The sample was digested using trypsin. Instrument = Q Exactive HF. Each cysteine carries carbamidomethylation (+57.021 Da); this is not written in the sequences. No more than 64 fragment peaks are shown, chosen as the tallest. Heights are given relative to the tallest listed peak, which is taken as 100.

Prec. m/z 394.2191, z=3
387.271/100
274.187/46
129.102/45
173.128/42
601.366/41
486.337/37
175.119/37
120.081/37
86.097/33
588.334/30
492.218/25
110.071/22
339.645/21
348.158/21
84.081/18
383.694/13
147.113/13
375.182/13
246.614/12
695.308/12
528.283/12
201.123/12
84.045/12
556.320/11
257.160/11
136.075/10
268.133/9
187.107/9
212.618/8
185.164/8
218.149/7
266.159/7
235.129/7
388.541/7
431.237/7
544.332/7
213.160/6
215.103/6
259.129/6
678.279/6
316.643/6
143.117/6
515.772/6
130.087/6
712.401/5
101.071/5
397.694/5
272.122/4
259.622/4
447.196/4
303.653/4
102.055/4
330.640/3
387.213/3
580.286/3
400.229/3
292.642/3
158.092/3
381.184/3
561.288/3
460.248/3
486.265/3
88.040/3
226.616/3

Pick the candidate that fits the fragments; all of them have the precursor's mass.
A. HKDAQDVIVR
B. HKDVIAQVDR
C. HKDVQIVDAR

A fits best. Per candidate, the matched b and y ions number 12 for A, 3 for B and 4 for C.

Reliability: very high
What each peak is:
y3 387.271
y2 274.187
y5 601.366
y4 486.337
y1 175.119
imm(L/I) 86.097
imm(H) 110.071
b6-NH3²⁺ 339.645
b6²⁺ 348.158
imm(K-NH3) 84.081
b6 695.308
imm(Q-NH3) 84.045
y2-NH3 257.160
internal-DV-CO 187.107
internal-VI-CO 185.164
b2 266.159
prec-NH3³⁺ 388.541
internal-VI 213.160
internal-DV 215.103
b6-NH3 678.279
y6-NH3 712.401
imm(Q) 101.071
b7²⁺ 397.694
b5 580.286
y1-NH3 158.092
b3 381.184
imm(D) 88.040
b4²⁺ 226.616